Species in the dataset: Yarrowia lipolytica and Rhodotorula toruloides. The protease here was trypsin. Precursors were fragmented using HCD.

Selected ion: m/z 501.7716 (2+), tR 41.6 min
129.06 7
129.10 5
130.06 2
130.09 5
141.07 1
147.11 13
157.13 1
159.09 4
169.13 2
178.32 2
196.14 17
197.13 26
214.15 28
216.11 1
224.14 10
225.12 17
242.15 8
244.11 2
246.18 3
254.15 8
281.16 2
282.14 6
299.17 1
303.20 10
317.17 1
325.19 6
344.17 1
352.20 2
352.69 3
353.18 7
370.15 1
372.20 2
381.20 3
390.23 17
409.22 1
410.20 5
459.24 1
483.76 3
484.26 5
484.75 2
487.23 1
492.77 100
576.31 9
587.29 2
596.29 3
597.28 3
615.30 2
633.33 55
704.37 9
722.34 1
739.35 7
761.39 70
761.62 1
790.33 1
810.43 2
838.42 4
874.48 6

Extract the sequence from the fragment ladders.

The precursor sits at m/z 501.7716 with charge 2+, so the neutral mass is 1001.529 Da.

y series read C-terminus first; origin at water plus a proton (19.018):
y1 147.11: +128.09 = K
y2 246.18: +99.07 = V
y3 303.20: +57.02 = G
y4 390.23: +87.03 = S
y5 576.31: +186.08 = W
y6 633.33: +57.02 = G
y7 704.37: +71.04 = A
y8 761.39: +57.02 = G
y9 874.48: +113.09 = L/I
Going from the last y ion to the whole peptide (MH+): 128.06 = Q

Stepping through the b ions from the N-terminus, beginning from a proton (1.007):
b2 242.15: +241.14 = possibly L/I + Q
b3 299.17: +57.02 = G

The matching sequence is QLGAGWSGVK, which has a calculated mass of 1001.529 Da. The mass differences alone cannot distinguish L from I.

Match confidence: 99%
Fragment matches: 129.06 = internal-GA; 129.10 = y1-H2O; 130.09 = y1-NH3; 147.11 = y1; 159.09 = Imm-W; 214.15 = a2; 216.11 = internal-GW-CO; 224.14 = b2-H2O; 225.12 = b2-NH3; 242.15 = b2; 244.11 = internal-GW; 246.18 = y2; 281.16 = b3-H2O; 282.14 = b3-NH3; 299.17 = b3; 303.20 = y3; 317.17 = y6++; 344.17 = y7-NH3++; 352.20 = b4-H2O; 352.69 = y7++; 353.18 = b4-NH3; 372.20 = y8-H2O++; 381.20 = y8++; 390.23 = y4; 409.22 = b5-H2O; 410.20 = b5-NH3; 492.77 = prec-H2O++; 576.31 = y5; 596.29 = b6-NH3; 633.33 = y6; 704.37 = y7; 739.35 = b8-H2O; 761.39 = y8; 838.42 = b9-H2O; 874.48 = y9